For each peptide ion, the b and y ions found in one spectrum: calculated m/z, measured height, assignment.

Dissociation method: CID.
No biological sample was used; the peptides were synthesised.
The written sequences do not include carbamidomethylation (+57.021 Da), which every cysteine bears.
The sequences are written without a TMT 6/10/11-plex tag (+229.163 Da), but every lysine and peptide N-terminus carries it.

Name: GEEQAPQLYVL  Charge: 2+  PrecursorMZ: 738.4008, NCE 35
394.234 2 y3
545.277 1 b3
673.335 100 b4
732.429 1 y6
744.373 4 b5
969.484 2 b7
1082.568 7 b8
1245.631 3 b9

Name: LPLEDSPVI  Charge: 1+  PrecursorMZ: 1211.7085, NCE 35
343.254 4 b1
440.307 1 b2
553.391 5 b3
682.434 13 b4
797.461 100 b5
869.461 35 y8
884.493 50 b6
981.545 5 b7
1080.614 35 b8

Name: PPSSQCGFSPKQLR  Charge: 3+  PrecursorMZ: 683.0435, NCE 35
416.262 3 y3
435.790 9 y5++
479.306 9 y6++
511.308 9 b3
552.840 6 y7++
581.351 9 y8++
598.340 9 b4
661.366 100 y9++
725.395 6 y10++
726.398 12 b5
768.911 6 y11++
773.519 3 y4
812.427 15 y12++
816.434 12 b11++
860.954 74 y13++
870.572 15 y5
880.464 29 b12++
886.429 6 b6
937.006 41 b13++
943.451 15 b7
957.604 9 y6
1090.519 6 b8
1161.694 6 y8
1177.551 6 b9
1720.900 3 y13

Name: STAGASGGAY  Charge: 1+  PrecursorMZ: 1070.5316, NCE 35
317.202 3 b1
418.250 11 b2
454.193 1 y5
489.287 20 b3
546.308 29 b4
617.346 44 b5
653.289 2 y8
704.378 35 b6
754.337 3 y9
761.399 23 b7
818.421 60 b8
889.458 100 b9

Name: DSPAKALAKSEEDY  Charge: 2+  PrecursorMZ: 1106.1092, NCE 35
345.197 2 b1
432.229 1 b2
785.500 16 b9++
806.453 2 y10++
829.016 2 b10++
841.972 1 y11++
890.498 5 y12++
893.538 12 b11++
934.014 77 y13++
957.577 17 b5
999.483 5 y6
1015.572 100 b13++
1028.614 10 b6
1070.520 7 y7
1141.698 6 b7
1183.604 5 y8
1212.735 5 b8
1254.641 8 y9
1611.899 1 y10
1779.989 2 y12
1867.021 5 y13

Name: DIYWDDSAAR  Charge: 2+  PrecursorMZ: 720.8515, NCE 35
317.193 2 y3
345.197 33 b1
404.225 81 y4
458.281 21 b2
519.252 64 y5
621.345 33 b3
634.279 7 y6
807.424 16 b4
820.358 17 y7
922.451 92 b5
983.422 31 y8
1037.478 100 b6
1096.506 29 y9
1124.510 7 b7
1195.547 12 b8
1266.584 13 b9

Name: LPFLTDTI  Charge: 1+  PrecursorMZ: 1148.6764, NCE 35
343.254 11 b1
440.307 3 b2
449.224 1 y4
562.308 3 y5
587.375 13 b3
700.460 20 b4
709.377 19 y6
801.507 17 b5
806.429 44 y7
916.534 100 b6
1017.582 97 b7

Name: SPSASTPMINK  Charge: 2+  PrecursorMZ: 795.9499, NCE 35
317.202 31 b1
376.276 37 y1
414.255 1 b2
416.252 2 y5++
490.319 21 y2
501.287 8 b3
545.810 2 y8++
572.324 14 b4
589.326 2 y9++
603.403 14 y3
637.852 16 y10++
659.356 21 b5
734.443 12 y4
760.404 47 b6
831.496 100 y5
857.457 2 b7
932.544 21 y6
988.497 16 b8
1019.576 19 y7
1090.613 9 y8
1101.581 17 b9
1177.645 5 y9
1215.624 20 b10
1274.698 65 y10